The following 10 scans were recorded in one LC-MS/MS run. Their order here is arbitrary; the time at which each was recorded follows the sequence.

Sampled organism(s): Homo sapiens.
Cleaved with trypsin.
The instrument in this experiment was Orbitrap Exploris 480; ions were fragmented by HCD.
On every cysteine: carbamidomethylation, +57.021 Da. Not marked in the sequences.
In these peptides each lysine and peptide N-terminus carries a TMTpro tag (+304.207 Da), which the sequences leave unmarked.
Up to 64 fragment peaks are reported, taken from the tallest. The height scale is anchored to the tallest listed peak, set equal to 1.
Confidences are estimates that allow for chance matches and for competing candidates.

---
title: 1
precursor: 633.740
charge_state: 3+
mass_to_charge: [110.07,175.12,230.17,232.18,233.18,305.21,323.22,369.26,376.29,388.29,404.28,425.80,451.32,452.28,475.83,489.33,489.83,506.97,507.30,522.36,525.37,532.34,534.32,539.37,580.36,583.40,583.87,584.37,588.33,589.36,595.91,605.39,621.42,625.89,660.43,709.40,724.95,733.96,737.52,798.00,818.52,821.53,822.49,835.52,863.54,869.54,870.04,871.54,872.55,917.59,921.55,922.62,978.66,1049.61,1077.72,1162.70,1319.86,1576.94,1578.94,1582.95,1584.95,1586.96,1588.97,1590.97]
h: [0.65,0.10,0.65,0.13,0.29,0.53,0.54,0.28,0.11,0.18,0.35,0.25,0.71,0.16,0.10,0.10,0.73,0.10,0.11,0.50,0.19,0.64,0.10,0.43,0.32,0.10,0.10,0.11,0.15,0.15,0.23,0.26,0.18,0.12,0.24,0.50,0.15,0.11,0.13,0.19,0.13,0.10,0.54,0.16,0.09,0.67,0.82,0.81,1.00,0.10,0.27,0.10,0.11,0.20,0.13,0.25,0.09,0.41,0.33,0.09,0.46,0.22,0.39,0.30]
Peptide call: KIQVLEEK
P(correct): 0.99
Close rivals: nothing close
Interpreted peaks: tag ion = 305.21; b1 2+ = 369.26; b2 2+ = 425.80; y1 = 451.32; b3 2+ = 489.83; b4 2+ = 539.37; y2 = 580.36; b5 2+ = 595.91; b6 2+ = 660.43; y3 = 709.40; b7 2+ = 724.95; b1 = 737.52; y4 = 822.49; y5 = 921.55; b3 = 978.66; y6 = 1049.61; b4 = 1077.72; y7 = 1162.70; b6 = 1319.86
Elution time: 66.8 minutes

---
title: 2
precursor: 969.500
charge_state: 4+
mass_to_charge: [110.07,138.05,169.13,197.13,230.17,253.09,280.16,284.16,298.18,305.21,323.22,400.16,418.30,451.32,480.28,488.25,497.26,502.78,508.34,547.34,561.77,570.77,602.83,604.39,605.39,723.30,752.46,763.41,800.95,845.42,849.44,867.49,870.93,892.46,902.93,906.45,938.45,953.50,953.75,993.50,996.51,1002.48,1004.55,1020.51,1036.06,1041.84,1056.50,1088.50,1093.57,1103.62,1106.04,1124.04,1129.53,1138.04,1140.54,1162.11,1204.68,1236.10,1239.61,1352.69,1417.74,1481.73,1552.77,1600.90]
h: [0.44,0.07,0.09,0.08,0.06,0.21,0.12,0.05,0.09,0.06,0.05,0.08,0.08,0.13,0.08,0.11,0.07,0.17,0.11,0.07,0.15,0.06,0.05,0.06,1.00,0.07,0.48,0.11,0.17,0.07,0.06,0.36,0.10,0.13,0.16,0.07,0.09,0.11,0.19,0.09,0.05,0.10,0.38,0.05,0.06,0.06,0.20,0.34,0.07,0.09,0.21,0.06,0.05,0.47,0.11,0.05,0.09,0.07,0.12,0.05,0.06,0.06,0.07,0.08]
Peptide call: LESEETM(ox)VLEAHDAQGDVPVTVTVHDFPGK
P(correct): 0.99
Close rivals: nothing close
Interpreted peaks: Imm-H = 110.07; internal VP-CO = 169.13; internal VP = 197.13; internal HD = 253.09; internal PVT-H2O = 280.16; internal PVT = 298.18; tag ion = 305.21; internal HDF = 400.16; b1 = 418.30; y1 = 451.32; y6 2+ = 502.78; y2 = 508.34; b2 = 547.34; y8 2+ = 602.83; y3 = 605.39; y4 = 752.46; b4 = 763.41; y12 2+ = 800.95; b12 2+ = 845.42; y5 = 867.49; b5 = 892.46; b13 2+ = 902.93; b14 2+ = 938.45; precursor-CH4SO 4+ = 953.50; precursor-CH4SO 4+ M+1 = 953.75; b6 = 993.50; b15 2+ = 1002.48; y6 = 1004.55; y17 2+ = 1036.06; b26 3+ = 1041.84; b17 2+ = 1088.50; y18 2+ = 1093.57; y7 = 1103.62; b18-NH3 2+ = 1129.53; b18 2+ = 1138.04; b7 = 1140.54; y19 2+ = 1162.11; b20 2+ = 1236.10; b8 = 1239.61; b9 = 1352.69; b10-CH4SO = 1417.74; b10 = 1481.73; b11 = 1552.77; y12 = 1600.90
Elution time: 86.8 minutes

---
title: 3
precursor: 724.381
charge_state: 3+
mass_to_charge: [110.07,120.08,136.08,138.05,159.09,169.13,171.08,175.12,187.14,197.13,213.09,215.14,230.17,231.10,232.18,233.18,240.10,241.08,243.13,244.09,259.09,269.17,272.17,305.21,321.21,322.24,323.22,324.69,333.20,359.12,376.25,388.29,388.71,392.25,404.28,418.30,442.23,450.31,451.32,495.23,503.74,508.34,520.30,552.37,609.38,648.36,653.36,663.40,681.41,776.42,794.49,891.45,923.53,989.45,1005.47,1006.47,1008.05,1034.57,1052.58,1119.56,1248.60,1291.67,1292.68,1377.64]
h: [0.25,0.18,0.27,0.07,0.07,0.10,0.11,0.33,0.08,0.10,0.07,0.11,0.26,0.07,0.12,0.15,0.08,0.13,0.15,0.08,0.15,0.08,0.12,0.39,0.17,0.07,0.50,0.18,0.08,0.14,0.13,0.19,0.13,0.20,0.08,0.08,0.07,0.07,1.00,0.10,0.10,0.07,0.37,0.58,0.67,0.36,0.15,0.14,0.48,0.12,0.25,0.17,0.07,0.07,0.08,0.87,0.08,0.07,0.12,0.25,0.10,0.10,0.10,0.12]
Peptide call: SQQQDDIEELETK
P(correct): 0.99
Close rivals: nothing close
Interpreted peaks: internal ET-H2O = 213.09; internal IE-CO = 215.14; internal ET = 231.10; internal EE-H2O = 241.08; internal IE = 243.13; internal QD = 244.09; internal EE = 259.09; tag ion = 305.21; internal QDD = 359.12; b1 = 392.25; y1 = 451.32; b2 = 520.30; y2 = 552.37; b3 = 648.36; y3-H2O = 663.40; y3 = 681.41; b4 = 776.42; y4 = 794.49; b5 = 891.45; y5 = 923.53; b6-NH3 = 989.45; b6 = 1006.47; y6-H2O = 1034.57; y6 = 1052.58; b7 = 1119.56; b8 = 1248.60; b9 = 1377.64
Elution time: 68.4 minutes

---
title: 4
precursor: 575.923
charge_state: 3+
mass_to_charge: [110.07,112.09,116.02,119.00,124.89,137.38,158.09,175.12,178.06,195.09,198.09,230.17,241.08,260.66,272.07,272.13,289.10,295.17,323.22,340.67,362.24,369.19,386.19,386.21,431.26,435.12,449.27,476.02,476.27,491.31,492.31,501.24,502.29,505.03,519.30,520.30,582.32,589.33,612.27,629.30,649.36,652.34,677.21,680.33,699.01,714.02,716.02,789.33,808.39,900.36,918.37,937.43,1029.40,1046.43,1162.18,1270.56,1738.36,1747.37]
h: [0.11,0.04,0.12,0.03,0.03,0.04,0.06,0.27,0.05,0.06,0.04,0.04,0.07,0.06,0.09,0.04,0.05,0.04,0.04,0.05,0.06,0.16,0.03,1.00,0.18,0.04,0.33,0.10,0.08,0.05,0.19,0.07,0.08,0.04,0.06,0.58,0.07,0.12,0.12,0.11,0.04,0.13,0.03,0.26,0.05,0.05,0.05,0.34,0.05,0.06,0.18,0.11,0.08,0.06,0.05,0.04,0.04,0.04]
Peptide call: GSACQECQDPNR
P(correct): 0.99
Close rivals: nothing close
Interpreted peaks: Imm-R-NH3 = 112.09; y1-NH3 = 158.09; y1 = 175.12; y2-NH3 = 272.13; internal CQ = 289.10; b1 = 362.24; y3-NH3 = 369.19; y3 = 386.21; b2-H2O = 431.26; b2 = 449.27; a3 = 492.31; y4 = 501.24; b3-H2O = 502.29; b3 = 520.30; y5-NH3 = 612.27; y5 = 629.30; a4 = 652.34; b4 = 680.33; y6 = 789.33; b5 = 808.39; y7-H2O = 900.36; y7 = 918.37; b6 = 937.43; y8-NH3 = 1029.40; y8 = 1046.43
Elution time: 21.5 minutes

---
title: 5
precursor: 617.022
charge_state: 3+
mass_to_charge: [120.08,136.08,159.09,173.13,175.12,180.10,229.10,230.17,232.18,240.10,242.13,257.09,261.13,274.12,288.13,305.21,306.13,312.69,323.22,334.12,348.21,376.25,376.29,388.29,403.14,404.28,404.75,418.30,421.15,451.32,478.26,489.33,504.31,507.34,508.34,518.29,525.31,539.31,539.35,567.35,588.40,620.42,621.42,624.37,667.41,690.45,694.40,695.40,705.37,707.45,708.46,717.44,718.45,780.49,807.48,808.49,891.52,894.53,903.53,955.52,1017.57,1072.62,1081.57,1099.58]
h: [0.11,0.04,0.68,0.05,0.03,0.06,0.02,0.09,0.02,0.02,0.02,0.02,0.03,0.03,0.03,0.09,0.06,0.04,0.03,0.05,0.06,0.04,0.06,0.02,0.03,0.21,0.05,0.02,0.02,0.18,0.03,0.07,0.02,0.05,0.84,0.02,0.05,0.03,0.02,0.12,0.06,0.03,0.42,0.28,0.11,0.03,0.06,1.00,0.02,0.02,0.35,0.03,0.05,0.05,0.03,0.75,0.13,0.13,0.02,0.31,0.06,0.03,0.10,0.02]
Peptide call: VYGALM(ox)WSLGK
P(correct): 0.99
Close rivals: nothing close
Interpreted peaks: Imm-Y = 136.08; Imm-W = 159.09; internal LM(ox) = 261.13; internal WS = 274.12; tag ion = 305.21; internal M(ox)W-CO = 306.13; internal M(ox)W = 334.12; a1 = 376.29; internal M(ox)WS-H2O = 403.14; b1 = 404.28; internal M(ox)WS = 421.15; y1 = 451.32; y2 = 508.34; a2 = 539.35; b2 = 567.35; y3 = 621.42; b3 = 624.37; a4 = 667.41; y4-H2O = 690.45; b4 = 695.40; y4 = 708.46; a5 = 780.49; b5 = 808.49; b6-CH4SO = 891.52; y5 = 894.53; b6 = 955.52
Elution time: 96.3 minutes

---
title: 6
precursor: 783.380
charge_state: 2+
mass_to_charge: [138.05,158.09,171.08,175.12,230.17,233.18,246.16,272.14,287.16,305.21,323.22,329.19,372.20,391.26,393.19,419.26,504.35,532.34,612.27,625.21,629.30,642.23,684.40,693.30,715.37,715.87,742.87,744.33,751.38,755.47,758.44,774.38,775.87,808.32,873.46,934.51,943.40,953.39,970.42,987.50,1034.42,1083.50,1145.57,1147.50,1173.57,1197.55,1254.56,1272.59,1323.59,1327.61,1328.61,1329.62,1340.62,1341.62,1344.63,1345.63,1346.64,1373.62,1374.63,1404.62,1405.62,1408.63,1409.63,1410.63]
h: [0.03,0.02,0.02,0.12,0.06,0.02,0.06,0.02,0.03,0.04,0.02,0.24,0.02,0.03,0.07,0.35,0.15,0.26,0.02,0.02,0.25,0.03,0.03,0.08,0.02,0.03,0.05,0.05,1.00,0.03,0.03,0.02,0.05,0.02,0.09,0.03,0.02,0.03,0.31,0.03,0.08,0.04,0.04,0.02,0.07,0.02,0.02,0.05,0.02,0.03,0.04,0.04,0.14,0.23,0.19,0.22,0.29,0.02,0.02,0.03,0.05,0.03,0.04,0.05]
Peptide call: NIPEDNADM(ox)AR
P(correct): 0.99
Close rivals: nothing close
Interpreted peaks: y1-NH3 = 158.09; y1 = 175.12; y2 = 246.16; tag ion = 305.21; y3-CH4SO = 329.19; a1 = 391.26; y3 = 393.19; b1 = 419.26; a2 = 504.35; b2 = 532.34; y6-CH4SO = 629.30; internal PEDNAD = 642.23; y6 = 693.30; y7-CH4SO = 744.33; precursor-CH4SO 2+ = 751.38; b4 = 758.44; precursor-H2O 2+ = 774.38; y7 = 808.32; b5 = 873.46; y9-CH4SO = 970.42; b6 = 987.50; y9 = 1034.42; y10-CH4SO = 1083.50; a8 = 1145.57; y10 = 1147.50; b8 = 1173.57; b10-H2O = 1373.62; b10-H2O M+1 = 1374.63
Elution time: 38.3 minutes

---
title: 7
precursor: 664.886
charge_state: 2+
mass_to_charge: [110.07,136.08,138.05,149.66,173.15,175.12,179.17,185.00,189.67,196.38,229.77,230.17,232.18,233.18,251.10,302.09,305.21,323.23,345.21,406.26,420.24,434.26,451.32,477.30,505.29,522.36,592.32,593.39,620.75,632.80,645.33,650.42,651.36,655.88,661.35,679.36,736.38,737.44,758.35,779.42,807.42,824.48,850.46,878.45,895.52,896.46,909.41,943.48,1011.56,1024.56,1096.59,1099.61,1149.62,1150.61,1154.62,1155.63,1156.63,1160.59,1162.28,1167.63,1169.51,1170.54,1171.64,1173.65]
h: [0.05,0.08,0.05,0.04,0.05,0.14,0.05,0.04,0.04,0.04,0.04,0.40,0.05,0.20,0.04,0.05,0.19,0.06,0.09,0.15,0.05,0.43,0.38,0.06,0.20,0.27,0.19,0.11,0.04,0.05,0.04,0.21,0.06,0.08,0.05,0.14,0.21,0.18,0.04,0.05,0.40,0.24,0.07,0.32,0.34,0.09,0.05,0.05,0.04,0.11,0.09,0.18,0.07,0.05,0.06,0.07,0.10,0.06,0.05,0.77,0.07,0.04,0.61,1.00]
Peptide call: EASSGAAK
P(correct): 0.99
Close rivals: nothing close
Interpreted peaks: tag ion = 305.21; a1 = 406.26; b1 = 434.26; y1 = 451.32; a2 = 477.30; b2 = 505.29; y2 = 522.36; b3 = 592.32; y3 = 593.39; y4 = 650.42; a4 = 651.36; precursor-H2O 2+ = 655.88; b4-H2O = 661.35; b4 = 679.36; b5 = 736.38; y5 = 737.44; a6 = 779.42; b6 = 807.42; y6 = 824.48; a7 = 850.46; b7 = 878.45; y7 = 895.52
Elution time: 30.6 minutes

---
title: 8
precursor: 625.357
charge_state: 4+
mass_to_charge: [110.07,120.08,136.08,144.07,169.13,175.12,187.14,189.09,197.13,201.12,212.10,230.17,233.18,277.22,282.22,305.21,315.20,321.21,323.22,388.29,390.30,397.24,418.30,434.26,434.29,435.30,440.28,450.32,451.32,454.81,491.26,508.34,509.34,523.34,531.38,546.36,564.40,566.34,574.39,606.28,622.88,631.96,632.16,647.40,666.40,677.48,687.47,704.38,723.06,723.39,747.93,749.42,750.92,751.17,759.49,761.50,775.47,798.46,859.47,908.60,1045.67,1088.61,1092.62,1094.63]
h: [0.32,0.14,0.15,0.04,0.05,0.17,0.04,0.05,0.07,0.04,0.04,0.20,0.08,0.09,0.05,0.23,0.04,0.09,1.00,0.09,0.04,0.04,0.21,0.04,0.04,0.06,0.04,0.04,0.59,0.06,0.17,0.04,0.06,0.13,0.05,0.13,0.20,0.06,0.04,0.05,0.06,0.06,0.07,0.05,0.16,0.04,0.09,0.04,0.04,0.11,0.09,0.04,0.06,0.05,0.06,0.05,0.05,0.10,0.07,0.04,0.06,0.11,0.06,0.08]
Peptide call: LQTQQTYSIELQPGKR
P(correct): 0.99
Close rivals: nothing close
Interpreted peaks: Imm-Y = 136.08; y1 = 175.12; tag ion = 305.21; a1 = 390.30; b1 = 418.30; b2 = 546.36; y7 2+ = 566.34; y8 2+ = 622.88; b3 = 647.40; y9 2+ = 666.40; y10 2+ = 747.93; y4 = 761.50; b4 = 775.47; y11 2+ = 798.46
Elution time: 69.4 minutes

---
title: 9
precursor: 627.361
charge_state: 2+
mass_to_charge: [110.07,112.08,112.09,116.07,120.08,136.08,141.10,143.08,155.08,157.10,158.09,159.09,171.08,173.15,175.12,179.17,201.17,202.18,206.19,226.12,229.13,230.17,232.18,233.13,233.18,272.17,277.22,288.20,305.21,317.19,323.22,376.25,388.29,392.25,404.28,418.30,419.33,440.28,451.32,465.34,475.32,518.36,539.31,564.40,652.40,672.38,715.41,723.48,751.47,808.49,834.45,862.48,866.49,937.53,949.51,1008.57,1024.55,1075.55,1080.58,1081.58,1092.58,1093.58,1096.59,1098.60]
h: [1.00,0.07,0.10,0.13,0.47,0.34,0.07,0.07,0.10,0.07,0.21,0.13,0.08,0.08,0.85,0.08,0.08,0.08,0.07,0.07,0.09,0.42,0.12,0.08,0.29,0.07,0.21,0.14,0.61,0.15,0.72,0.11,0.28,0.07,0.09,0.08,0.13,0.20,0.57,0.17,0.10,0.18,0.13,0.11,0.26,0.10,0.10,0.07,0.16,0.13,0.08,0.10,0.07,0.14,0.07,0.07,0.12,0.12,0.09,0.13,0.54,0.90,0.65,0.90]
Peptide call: SFLVGEAAR
P(correct): 0.99
Close rivals: nothing close
Interpreted peaks: Imm-R-NH3 = 112.09; Imm-F = 120.08; y1-NH3 = 158.09; y1 = 175.12; y2-NH3 = 229.13; tag ion = 305.21; y3 = 317.19; b1 = 392.25; b2 = 539.31; b3 = 652.40; y7 = 715.41; b4 = 751.47; b5 = 808.49; y8 = 862.48; b6 = 937.53; b7 = 1008.57
Elution time: 65.7 minutes

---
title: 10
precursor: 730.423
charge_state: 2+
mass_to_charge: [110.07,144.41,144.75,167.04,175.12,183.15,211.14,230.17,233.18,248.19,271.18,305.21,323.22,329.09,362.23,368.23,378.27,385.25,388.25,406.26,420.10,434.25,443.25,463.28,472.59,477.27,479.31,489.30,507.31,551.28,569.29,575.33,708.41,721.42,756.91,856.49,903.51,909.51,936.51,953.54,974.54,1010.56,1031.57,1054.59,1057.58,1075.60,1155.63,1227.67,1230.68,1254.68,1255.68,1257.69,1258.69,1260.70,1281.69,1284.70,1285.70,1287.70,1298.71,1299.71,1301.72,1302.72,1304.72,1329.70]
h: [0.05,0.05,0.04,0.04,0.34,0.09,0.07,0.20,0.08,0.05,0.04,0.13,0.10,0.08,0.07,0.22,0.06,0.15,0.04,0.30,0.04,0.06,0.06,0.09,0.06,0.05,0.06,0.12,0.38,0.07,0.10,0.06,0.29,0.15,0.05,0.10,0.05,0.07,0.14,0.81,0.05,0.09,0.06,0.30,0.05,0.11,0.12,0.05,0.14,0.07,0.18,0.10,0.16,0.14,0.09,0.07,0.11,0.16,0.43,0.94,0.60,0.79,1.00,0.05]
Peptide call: TTPPTTATPIR
P(correct): 0.99
Close rivals: nothing close
Interpreted peaks: y1 = 175.12; y2-NH3 = 271.18; tag ion = 305.21; y3-NH3 = 368.23; a1 = 378.27; y3 = 385.25; b1 = 406.26; y9 2+ = 477.27; a2 = 479.31; b2-H2O = 489.30; b2 = 507.31; internal PPTTAT = 569.29; precursor-H2O 2+ = 721.42; y8 = 856.49; b6 = 903.51; y9-NH3 = 936.51; y9 = 953.54; b7 = 974.54; y10 = 1054.59; b8-H2O = 1057.58; b8 = 1075.60
Elution time: 44.6 minutes